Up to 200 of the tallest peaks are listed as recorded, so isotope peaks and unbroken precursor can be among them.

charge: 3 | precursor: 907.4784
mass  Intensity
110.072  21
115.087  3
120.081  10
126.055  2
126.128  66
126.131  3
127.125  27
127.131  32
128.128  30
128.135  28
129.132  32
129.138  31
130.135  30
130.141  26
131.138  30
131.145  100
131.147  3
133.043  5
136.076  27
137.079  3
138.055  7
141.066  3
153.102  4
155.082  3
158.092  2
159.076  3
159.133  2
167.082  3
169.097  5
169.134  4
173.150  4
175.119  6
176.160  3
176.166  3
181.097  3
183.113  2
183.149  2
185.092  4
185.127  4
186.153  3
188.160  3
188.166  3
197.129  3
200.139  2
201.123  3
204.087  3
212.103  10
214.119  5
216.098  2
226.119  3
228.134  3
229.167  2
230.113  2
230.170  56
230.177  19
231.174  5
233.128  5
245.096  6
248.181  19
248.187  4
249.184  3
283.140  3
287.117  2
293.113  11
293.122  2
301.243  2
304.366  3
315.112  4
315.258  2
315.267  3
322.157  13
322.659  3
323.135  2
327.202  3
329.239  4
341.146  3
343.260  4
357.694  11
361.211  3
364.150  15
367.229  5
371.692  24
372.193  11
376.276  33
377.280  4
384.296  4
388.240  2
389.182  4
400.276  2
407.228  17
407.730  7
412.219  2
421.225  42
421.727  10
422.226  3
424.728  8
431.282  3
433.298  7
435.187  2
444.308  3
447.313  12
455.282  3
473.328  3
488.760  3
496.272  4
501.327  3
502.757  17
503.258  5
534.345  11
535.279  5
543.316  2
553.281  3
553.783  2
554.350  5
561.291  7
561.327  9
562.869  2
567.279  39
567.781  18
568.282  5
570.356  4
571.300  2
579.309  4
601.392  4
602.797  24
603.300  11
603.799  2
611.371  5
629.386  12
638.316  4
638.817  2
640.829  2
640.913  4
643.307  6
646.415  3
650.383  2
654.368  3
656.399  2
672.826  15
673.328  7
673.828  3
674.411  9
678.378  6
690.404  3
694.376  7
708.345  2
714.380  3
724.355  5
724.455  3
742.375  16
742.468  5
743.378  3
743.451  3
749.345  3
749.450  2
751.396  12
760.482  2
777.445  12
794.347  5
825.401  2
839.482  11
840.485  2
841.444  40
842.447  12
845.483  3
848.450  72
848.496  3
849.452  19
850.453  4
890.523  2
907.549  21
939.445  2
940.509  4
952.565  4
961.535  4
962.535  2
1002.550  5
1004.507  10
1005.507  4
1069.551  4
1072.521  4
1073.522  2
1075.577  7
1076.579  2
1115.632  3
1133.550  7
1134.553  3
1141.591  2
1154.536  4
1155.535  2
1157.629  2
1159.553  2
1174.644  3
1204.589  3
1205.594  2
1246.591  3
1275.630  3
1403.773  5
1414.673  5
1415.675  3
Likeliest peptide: (tmt)-HEM(ox)VVYEAASAIVNLPGC(cam)SAK(tmt)
Confidence in the match: near certain
Runners-up: none
Error: +2.0 ppm | Share of listed intensity explained: 73% | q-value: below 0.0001 | Species: Homo sapiens | Measured neutral mass: 2719.413 Da
Fragment annotation: 110.072 = H immonium | 126.128 = reporter ion | 126.131 = reporter ion | 127.125 = reporter ion | 127.131 = reporter ion | 128.128 = reporter ion | 128.135 = reporter ion | 129.132 = reporter ion | 129.138 = reporter ion | 130.135 = reporter ion | 130.141 = reporter ion | 131.138 = reporter ion | 131.145 = reporter ion | 131.147 = reporter ion | 133.043 = C(cam) immonium | 136.076 = Y immonium | 137.079 = Y immonium 13C | 141.066 = int. AS-H2O | 155.082 = int. PG | 159.076 = int. AS | 185.127 = int. AI | 200.139 = int. NL-CO | 212.103 = int. AAS-H2O | 214.119 = int. VN | 228.134 = int. NL | 230.113 = int. AAS | 230.170 = tag ion | 231.174 = tag ion 13C | 293.113 = int. YE | 315.112 = int. PGC(cam) | 322.157 = b3++ | 322.659 = b3++ 13C | 327.202 = int. IVN | 364.150 = int. YEA | 367.229 = b1+ | 371.692 = b4++ | 372.193 = b4++ 13C | 376.276 = y1+ | 377.280 = y1+ 13C | 412.219 = b5-H2O++ | 421.225 = b5++ | 421.727 = b5++ 13C | 422.226 = b5++ 13C2 | 424.728 = y6++ | 435.187 = int. YEAA | 447.313 = y2+ | 496.272 = b2+ | 502.757 = b6++ | 503.258 = b6++ 13C | 534.345 = y3+ | 567.279 = b7++ | 567.781 = b7++ 13C | 568.282 = b7++ 13C2 | 579.309 = y9-NH3++ | 602.797 = b8++ | 603.300 = b8++ 13C | 603.799 = b8++ 13C2 | 638.316 = b9++ | 638.817 = b9++ 13C | 643.307 = b3+ | 672.826 = b10-H2O++ | 673.328 = b10-H2O++ 13C | 673.828 = b10-H2O++ 13C2 | 678.378 = b4-CH4SO+ | 694.376 = y4+ | 708.345 = b11-H2O++ | 714.380 = a4+ | 742.375 = b4+ | 743.378 = b4+ 13C | 751.396 = y5+ | 777.445 = b5-CH4SO+ | 841.444 = b5+ | 842.447 = b5+ 13C | 848.450 = y6+ | 849.452 = y6+ 13C | 850.453 = y6+ 13C2 | 940.509 = b6-CH4SO+ | 961.535 = y7+ | 962.535 = y7+ 13C | 1004.507 = b6+ | 1005.507 = b6+ 13C | 1069.551 = b7-CH4SO+ | 1075.577 = y8+ | 1076.579 = y8+ 13C | 1133.550 = b7+ | 1134.553 = b7+ 13C | 1157.629 = y9-NH3+ | 1174.644 = y9+ | 1204.589 = b8+ | 1205.594 = b8+ 13C | 1275.630 = b9+

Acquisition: The origin of the sample is Homo sapiens. Conditions of this sample: run type: fraction series; material: cells; fraction: 6. Digest: trypsin. Setup: Q Exactive HF, HCD.